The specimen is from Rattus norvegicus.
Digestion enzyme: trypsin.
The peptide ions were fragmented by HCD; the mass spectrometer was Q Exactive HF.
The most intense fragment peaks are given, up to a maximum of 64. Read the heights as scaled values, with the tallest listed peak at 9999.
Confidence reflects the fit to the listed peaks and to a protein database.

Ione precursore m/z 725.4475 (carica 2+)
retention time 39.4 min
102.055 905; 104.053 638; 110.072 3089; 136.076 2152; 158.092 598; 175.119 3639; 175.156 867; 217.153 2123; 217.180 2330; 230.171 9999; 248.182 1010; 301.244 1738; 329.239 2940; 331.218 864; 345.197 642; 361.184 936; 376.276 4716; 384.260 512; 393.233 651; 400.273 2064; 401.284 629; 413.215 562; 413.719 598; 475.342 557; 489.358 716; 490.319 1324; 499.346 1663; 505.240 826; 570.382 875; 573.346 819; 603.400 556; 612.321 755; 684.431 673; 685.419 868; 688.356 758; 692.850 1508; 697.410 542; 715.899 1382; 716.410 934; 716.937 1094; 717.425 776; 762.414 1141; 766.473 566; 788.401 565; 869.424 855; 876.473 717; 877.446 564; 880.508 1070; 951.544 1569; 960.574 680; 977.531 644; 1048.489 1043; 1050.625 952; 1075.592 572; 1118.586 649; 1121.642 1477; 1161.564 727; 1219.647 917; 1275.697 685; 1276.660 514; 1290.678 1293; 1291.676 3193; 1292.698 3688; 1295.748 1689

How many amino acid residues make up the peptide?
9 residues long.

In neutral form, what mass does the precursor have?
Multiplying (m/z − 1.00728) by 2 gives a neutral mass of 1448.880 Da.

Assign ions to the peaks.
376.276 [y1] | 490.319 [y2] | 603.400 [y3] | 766.473 [y4] | 880.508 [y5] | 951.544 [y6] | 1050.625 [y7] | 1121.642 [y8] | 329.239 [b1] | 400.273 [b2] | 499.346 [b3] | 570.382 [b4] | 684.431 [b5] | 960.574 [b7] | 301.244 [a1] | 716.937 [precursor-NH3++] | 505.240 [internal NYIN] | 136.076 [Y immonium] | 230.171 [whole tag]

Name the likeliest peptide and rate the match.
{"(tmt)-VAVANYINK(tmt)": "99%"}

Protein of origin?
Neuroserpin (Serpini1, Q9JLD2), residues 145 to 153.

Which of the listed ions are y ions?
y1, y2, y3, y4, y5, y6, y7 and y8.